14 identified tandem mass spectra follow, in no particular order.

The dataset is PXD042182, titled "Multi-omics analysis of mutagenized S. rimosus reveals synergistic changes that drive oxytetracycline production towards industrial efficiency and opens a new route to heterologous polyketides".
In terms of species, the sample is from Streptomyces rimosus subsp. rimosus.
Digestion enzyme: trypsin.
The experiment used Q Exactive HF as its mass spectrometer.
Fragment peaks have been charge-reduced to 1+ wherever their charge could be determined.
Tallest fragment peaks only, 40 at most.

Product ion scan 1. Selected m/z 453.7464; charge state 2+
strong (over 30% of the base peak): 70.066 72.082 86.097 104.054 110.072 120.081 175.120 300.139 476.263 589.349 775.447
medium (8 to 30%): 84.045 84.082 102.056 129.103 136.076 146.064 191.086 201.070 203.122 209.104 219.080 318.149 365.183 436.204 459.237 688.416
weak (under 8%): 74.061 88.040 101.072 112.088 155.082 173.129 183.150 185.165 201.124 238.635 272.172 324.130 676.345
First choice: MSVLPFGR (very high, 99%)
Intensity explained: 75%
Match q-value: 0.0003
Species: Streptomyces rimosus
Order taken from the database: P5-G7
Identified fragments:
imm(P): 70.066
imm(V): 72.082
imm(L/I): 86.097
imm(M): 104.054
imm(R-NH3): 112.088
imm(F): 120.081
y1: 175.120
a2: 191.086
b2-H2O: 201.070
b2: 219.080
y4^2+: 238.635
b3-H2O: 300.139
b3: 318.149
y4-NH3: 459.237
y4: 476.263
y5: 589.349
y6: 688.416
y7: 775.447

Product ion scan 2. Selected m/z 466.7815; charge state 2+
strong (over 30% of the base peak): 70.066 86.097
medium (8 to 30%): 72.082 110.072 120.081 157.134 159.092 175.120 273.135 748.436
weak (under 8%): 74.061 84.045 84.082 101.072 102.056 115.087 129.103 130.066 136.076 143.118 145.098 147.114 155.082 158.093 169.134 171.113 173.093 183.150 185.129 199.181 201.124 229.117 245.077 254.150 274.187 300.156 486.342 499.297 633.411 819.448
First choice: LADFLVVR (very high, 99%)
Intensity explained: 50%
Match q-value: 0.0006
Species: Streptomyces rimosus
Order taken from the database: L1-A2, L5-V6
Identified fragments:
imm(V): 72.082
imm(L/I): 86.097
imm(F): 120.081
a2: 157.134
y1-NH3: 158.093
y1: 175.120
b2: 185.129
y2: 274.187
b3: 300.156
y4: 486.342
y5: 633.411
y6: 748.436

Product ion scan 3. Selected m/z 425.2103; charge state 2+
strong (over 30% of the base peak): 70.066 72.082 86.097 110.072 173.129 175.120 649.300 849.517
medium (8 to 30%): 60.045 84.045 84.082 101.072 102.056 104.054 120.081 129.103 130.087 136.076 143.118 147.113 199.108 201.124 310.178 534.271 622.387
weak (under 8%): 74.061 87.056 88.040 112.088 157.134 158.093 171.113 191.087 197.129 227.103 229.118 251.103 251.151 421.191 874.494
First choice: SIDLMDR (high, 95%)
Intensity explained: 44%
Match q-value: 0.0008
Species: Streptomyces rimosus
Order taken from the database: S1-I2, M5-D6
Identified fragments:
a1: 60.045
imm(L/I): 86.097
imm(D): 88.040
imm(M): 104.054
imm(R-NH3): 112.088
y1-NH3: 158.093
a2: 173.129
y1: 175.120
b2: 201.124
internal ID: 229.118
y3: 421.191
y4: 534.271
y5: 649.300

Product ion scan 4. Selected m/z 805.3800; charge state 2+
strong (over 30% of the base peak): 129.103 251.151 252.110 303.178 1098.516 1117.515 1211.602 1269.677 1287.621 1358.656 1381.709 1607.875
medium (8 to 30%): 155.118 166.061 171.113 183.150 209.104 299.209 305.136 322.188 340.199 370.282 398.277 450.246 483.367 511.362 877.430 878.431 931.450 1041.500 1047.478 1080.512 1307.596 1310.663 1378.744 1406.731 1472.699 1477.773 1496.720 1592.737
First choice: HNAGLGEAEIEADQR (high, 90%)
Intensity explained: 28%
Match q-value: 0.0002
Species: Streptomyces rimosus
Order taken from the database: G4-L5, G6-E7, A8-D13, Q14-R15
Identified fragments:
b2: 252.110
y2: 303.178
b3-H2O: 305.136
y8: 931.450
y10: 1117.515
y12: 1287.621
b13: 1307.596
y13: 1358.656
y14: 1472.699

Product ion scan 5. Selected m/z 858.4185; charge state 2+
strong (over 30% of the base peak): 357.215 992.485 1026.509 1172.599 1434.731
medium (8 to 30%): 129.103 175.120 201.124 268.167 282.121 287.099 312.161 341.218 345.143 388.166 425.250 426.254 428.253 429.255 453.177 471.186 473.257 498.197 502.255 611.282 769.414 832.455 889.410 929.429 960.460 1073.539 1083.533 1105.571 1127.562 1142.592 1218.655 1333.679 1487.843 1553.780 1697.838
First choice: SGHTDLLC[Carbamidomethyl]TLNTLDR (very high, 99%)
Intensity explained: 33%
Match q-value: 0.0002
Species: Streptomyces rimosus
Order taken from the database: S1-H3, T9-D14
Identified fragments:
y1: 175.120
b3: 282.121
b5: 498.197
b6: 611.282
y7: 832.455
y8: 992.485
y9: 1105.571
y10: 1218.655
y11: 1333.679
y12: 1434.731
y13-H2O: 1553.780

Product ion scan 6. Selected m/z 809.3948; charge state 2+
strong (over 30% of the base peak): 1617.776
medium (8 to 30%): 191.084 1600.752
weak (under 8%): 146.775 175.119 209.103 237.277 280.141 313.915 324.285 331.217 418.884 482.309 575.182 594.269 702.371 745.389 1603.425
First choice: AHAQADLAAHGDERR (high, 90%)
Intensity explained: 68%
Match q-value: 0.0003
Species: Streptomyces rimosus
Order taken from the database: A1-H2, Q4-D6, L7-E13
Identified fragments:
y1: 175.119
b2: 209.103
b3: 280.141
y2: 331.217
b6: 594.269
precursor: 1617.776

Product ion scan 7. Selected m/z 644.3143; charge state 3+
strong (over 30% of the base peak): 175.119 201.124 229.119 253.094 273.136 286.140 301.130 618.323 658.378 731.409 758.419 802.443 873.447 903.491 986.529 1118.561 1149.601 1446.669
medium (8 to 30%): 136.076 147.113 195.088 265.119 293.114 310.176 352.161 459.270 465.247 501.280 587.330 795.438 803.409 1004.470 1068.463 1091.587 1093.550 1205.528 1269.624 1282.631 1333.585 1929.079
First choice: TGLNVIGAHSESSAM[Oxidation]IGDR (high, 90%)
Intensity explained: 12%
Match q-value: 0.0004
Species: Streptomyces rimosus
Order taken from the database: T1-V5, G7-A8, S10-D18
Identified fragments:
y1: 175.119
y10-CH4SO: 1004.470
y10: 1068.463
y11: 1205.528
y13: 1333.585
y14: 1446.669

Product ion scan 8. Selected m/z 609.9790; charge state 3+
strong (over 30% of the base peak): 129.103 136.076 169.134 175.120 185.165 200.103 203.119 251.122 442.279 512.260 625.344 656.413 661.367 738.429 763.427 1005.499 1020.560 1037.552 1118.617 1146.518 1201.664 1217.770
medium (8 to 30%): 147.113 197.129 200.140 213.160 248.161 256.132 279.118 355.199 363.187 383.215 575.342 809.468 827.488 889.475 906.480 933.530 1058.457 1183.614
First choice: FMAQEAINNALIEHAR (very high, 99%)
Intensity explained: 29%
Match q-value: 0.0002
Species: Streptomyces rimosus
Order taken from the database: F1-M2, A3-I7, H14-A15
Identified fragments:
y1: 175.120
a2: 251.122
b2: 279.118
y3: 383.215
y4: 512.260
y5: 625.344
y6: 738.429
y7: 809.468
y8-NH3: 906.480
y9: 1037.552

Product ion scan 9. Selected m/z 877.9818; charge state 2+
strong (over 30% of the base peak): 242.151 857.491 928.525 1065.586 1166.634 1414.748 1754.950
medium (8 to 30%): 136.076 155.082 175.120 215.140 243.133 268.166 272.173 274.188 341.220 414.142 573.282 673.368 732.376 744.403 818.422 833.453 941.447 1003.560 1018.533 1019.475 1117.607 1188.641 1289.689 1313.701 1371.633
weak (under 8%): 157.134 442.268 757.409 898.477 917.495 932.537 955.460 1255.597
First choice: GAIVTFTHALAGQLAER (very high, 99%)
Intensity explained: 51%
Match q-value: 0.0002
Species: Streptomyces rimosus
Order taken from the database: G1-I3, G12-E16
Identified fragments:
y1: 175.120
b3: 242.151
b4: 341.220
b5: 442.268
y6: 673.368
y7: 744.403
y14^2+: 757.409
y8: 857.491
b9: 898.477
y9: 928.525
y10: 1065.586
y11: 1166.634
y12: 1313.701
y13: 1414.748

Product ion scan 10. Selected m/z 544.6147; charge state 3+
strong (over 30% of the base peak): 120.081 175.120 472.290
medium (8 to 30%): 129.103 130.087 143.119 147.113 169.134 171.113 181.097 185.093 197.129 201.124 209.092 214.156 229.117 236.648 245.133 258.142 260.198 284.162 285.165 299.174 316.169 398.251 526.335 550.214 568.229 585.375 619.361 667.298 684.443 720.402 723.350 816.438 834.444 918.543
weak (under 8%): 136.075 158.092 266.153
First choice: EPETEVLNTFPVTR (high, 90%)
Intensity explained: 52%
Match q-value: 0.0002
Species: Streptomyces rimosus
Order taken from the database: E1-L7, P11-T13
Identified fragments:
imm(F): 120.081
y1-NH3: 158.092
internal PV-CO: 169.134
y1: 175.120
internal PV: 197.129
internal VT: 201.124
b2-H2O: 209.092
internal EV: 229.117
y4^2+: 236.648
y4: 472.290
b5-H2O: 568.229
y5: 619.361
b6-H2O: 667.298
y6: 720.402
y7-H2O: 816.438
y7: 834.444

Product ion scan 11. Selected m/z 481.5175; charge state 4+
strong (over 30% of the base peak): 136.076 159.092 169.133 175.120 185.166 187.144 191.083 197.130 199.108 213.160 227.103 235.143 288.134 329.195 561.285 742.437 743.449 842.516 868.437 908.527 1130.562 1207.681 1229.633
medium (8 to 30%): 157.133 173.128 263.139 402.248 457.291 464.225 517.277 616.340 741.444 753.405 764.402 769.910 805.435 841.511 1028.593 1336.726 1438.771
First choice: VTLATTEAIDHVMPLRR (high, 90%)
Intensity explained: 17%
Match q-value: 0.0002
Species: Streptomyces rimosus
Order taken from the database: V1-L3, A8-D10, H11-R16
Identified fragments:
a2: 173.128
y1: 175.120
y13^2+: 769.910
y14^2+: 805.435
y7: 908.527
y10: 1207.681
y11: 1336.726

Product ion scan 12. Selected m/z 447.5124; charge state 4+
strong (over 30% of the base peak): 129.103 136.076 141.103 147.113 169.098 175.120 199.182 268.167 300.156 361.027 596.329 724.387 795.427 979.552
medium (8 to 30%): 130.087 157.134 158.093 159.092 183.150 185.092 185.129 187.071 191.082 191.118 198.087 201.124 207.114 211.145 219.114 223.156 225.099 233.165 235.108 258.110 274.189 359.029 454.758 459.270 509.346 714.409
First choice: KLPAVLDAALAGAHGVQR (high, 90%)
Intensity explained: 40%
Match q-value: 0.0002
Species: Streptomyces rimosus
Order taken from the database: K1-V5, L6-A8, G12-A13, G15-Q17
Identified fragments:
y1-NH3: 158.093
y1: 175.120
internal DAA: 258.110
internal PAV: 268.167
internal LDA: 300.156
y9^2+: 454.758
y4: 459.270
b5: 509.346
y5: 596.329
y7: 724.387
y8: 795.427
y10: 979.552

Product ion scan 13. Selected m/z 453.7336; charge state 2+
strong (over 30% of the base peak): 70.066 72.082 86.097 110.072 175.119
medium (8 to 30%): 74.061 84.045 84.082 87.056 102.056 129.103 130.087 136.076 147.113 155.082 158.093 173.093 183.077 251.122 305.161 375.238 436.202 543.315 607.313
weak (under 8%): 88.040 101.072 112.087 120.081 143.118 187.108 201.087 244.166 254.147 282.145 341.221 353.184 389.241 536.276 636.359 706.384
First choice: EAVAM[Oxidation]LEK (very high, 99%)
Intensity explained: 51%
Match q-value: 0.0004
Species: Streptomyces rimosus
Order taken from the database: E1-A2, L6-E7
Identified fragments:
imm(V): 72.082
imm(E-H2O): 84.045
imm(K-NH3): 84.082
imm(L/I): 86.097
a1: 102.056
y1-H2O: 129.103
y1-NH3: 130.087
y1: 147.113
a2: 173.093
b2-H2O: 183.077
b2: 201.087
b3-H2O: 282.145
b4-H2O: 353.184
y3: 389.241
y4: 536.276
y5-CH4SO: 543.315
y5: 607.313
y6: 706.384

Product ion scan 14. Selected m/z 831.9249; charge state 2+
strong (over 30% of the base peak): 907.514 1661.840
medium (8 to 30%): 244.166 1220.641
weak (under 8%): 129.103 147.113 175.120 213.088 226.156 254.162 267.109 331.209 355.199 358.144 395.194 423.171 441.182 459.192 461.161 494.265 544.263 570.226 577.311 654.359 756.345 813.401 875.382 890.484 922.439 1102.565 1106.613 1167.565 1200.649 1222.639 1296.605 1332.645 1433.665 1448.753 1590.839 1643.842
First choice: VDLDTPDPRPPEGVR (very high, 99%)
Intensity explained: 46%
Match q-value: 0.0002
Species: Streptomyces rimosus
Order taken from the database: V1-D2, L3-D4, P6-D7, P8-R9, P10-E12, G13-V14
Identified fragments:
y1: 175.120
internal PD: 213.088
internal PR: 254.162
y3: 331.209
b5: 544.263
internal PRPPE: 577.311
y6: 654.359
b7: 756.345
y8-NH3: 890.484
y8: 907.514
y10-NH3: 1102.565
y11: 1220.641
b12: 1332.645
y13: 1448.753